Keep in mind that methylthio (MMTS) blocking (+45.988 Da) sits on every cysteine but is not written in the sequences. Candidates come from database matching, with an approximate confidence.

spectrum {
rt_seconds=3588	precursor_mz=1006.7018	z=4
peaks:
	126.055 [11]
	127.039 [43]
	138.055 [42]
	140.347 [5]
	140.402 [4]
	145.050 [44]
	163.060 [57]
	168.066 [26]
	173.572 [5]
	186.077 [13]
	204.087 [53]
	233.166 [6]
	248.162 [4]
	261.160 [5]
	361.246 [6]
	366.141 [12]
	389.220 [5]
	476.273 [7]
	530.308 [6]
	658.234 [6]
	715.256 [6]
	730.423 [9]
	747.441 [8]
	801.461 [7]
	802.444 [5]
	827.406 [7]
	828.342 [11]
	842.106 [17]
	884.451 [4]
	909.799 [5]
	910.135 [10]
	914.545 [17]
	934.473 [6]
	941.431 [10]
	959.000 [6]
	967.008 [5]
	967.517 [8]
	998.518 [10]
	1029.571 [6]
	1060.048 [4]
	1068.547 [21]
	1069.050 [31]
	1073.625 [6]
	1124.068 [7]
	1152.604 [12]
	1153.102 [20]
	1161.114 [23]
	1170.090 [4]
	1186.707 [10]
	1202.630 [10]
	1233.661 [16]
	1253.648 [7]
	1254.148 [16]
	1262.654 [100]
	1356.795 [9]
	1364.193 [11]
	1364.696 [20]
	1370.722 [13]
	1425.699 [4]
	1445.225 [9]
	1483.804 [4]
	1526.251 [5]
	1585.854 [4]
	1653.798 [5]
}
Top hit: LFQPN[Glycan:HexNAc2Hex8]HTIHGFDLASINIQR
P(correct): 0.90
Competing matches: none
PTMs: an N-glycan of composition HexNAc2Hex8 on N5
Calculated monoisotopic mass: 4022.7890 Da
Explained intensity: 52%
Bonds covered: 10 of 19
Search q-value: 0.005
Protein match: Lactoperoxidase (Lpo, Q5SW46)
Protein positions: 536-555
Protein's organism: Mus musculus
Neutral mass: 4022.778 Da
Residues the ladder does not order: L1-F2, P4-T7, G10-F11, S15-I16, N17-R20
Assigned peaks: {"530.31": "y4+", "730.42": "y6+", "801.46": "y7+", "914.55": "y8+", "1029.57": "y9+", "1233.66": "y11+", "1370.72": "y12+", "1483.80": "y13+", "967.01": "y17++", "261.16": "b2+", "389.22": "b3+", "934.47": "b8-NH3+", "233.17": "a2+", "138.06": "ox HexNAc fragment", "168.07": "ox HexNAc-2H2O", "186.08": "ox HexNAc-H2O", "204.09": "ox HexNAc", "366.14": "ox HexHexNAc", "842.11": "Y1+++", "909.80": "Y2+++", "1161.11": "Y0++", "1262.65": "Y1++", "1364.19": "Y2++", "1445.23": "Y3++", "1526.25": "Y4++", "910.14": "Y2+++ 13C", "967.52": "y17++ 13C", "1364.70": "Y2++ 13C"}

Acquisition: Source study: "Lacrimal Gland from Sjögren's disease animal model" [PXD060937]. Taxon: Mus musculus. Conditions of this sample: material: lacrimal gland; strain: BALB/c; health: healthy control; time: 38 weeks of age; extract: urea lysate, S-Trap tryptic digest. Cleavage enzyme: trypsin. Tandem mass spectra were obtained on Orbitrap Fusion ETD by means of HCD fragmentation.